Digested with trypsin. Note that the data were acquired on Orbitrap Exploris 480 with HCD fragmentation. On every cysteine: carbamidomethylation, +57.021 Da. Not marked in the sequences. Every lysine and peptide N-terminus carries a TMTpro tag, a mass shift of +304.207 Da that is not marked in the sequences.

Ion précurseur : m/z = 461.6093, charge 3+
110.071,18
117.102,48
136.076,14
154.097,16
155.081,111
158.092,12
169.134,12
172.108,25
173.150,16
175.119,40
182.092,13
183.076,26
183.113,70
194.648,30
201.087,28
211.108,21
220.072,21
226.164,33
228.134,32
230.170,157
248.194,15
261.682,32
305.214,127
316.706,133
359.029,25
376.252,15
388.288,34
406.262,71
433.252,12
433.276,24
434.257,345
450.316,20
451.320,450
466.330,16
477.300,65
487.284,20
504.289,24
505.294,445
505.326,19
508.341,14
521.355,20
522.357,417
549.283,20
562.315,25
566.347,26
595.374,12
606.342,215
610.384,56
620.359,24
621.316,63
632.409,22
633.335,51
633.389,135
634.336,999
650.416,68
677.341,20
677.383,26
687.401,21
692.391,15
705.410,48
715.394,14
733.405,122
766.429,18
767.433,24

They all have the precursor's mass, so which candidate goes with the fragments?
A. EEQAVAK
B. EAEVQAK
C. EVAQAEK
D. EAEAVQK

Option B.

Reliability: high
Annotated peaks: {"AE-H2O internal": 183.076, "AE internal": 201.087, "y1^2": 226.164, "VQ internal": 228.134, "y2^2": 261.682, "tag ion": 305.214, "a1": 406.262, "b1": 434.257, "y1": 451.320, "a2": 477.300, "b2-H2O": 487.284, "b2": 505.294, "y2-NH3": 505.326, "y2": 522.357, "a3": 606.342, "y3-H2O": 632.409, "y3-NH3": 633.389, "b3": 634.336, "y3": 650.416, "a4": 705.410, "b4-H2O": 715.394, "b4": 733.405}